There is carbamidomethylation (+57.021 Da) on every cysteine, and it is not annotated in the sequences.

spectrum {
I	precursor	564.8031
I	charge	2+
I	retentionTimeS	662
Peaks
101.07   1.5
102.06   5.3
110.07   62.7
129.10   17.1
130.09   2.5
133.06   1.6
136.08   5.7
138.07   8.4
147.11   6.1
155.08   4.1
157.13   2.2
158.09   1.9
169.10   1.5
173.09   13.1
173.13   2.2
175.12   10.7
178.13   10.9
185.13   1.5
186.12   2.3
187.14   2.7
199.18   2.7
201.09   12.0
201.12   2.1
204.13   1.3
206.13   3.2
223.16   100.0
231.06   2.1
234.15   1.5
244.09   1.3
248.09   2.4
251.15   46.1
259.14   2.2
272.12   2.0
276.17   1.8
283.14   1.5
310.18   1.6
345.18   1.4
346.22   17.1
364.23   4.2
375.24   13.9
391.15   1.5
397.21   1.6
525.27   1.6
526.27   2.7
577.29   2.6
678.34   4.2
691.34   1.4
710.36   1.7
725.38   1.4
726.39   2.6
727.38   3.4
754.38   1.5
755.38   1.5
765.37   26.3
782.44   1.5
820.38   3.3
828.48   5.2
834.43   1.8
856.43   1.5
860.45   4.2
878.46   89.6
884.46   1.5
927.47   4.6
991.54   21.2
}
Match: HIISTSDVTR
Conf.: near certain
Mods: none
Chemical formula: C47H81N15O17
Mass error: -1.6 ppm
Share of listed intensity explained: 72%
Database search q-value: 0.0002
Order not fixed by the main ion series: S6-D7
Peak identities: 110.07 imm. H; 158.09 y1-NH3; 175.12 y1; 223.16 a2; 251.15 b2; 259.14 y2-NH3; 276.17 y2; 346.22 b3-H2O; 364.23 b3; 375.24 y3; 391.15 int(STSD); 577.29 y5; 678.34 y6; 754.38 b7; 765.37 y7; 860.45 y8-H2O; 878.46 y8; 991.54 y9

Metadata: The sample was taken from Saccharomyces cerevisiae. The sample: material: affinity-purified protein complexes from cell lysate; medium: YPD rich medium; time: grown to OD600 1.0; extract: anti-FLAG or IgG bead affinity purification, on-bead trypsin digest. Digested with trypsin. Tandem mass spectra were obtained on Q Exactive HF by means of HCD fragmentation.